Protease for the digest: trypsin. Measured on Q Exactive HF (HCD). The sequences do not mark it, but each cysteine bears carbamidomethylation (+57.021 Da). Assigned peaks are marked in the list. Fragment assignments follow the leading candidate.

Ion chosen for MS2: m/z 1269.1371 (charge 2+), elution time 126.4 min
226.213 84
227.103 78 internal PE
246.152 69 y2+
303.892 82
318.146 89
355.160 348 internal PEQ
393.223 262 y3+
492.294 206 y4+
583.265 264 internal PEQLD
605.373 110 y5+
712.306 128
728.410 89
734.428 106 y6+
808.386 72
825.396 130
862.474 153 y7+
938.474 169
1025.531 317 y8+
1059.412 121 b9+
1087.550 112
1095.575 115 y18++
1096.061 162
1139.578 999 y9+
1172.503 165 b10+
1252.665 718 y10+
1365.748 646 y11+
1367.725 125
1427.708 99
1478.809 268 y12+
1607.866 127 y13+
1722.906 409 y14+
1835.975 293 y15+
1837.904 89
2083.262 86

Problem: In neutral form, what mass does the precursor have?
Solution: 2536.260 Da = 2 × (m/z − 1.00728).

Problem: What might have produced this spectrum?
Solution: DMTPEQLDELLINYQEIVFAR, 99%

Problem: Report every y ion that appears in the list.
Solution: y2, y3, y4, y5, y6, y7, y8, y9, y10, y11, y12, y13, y14, y15 and y18.

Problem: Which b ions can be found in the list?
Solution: b9 and b10.

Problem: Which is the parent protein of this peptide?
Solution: Potassium-transporting ATPase alpha chain 2 (Atp12a, Q9Z1W8, Mus musculus), residues 683 to 703.

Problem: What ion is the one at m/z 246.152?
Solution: At m/z 246.152 the ion is y2+, which denotes the last 2 residues (AR), charge 1+.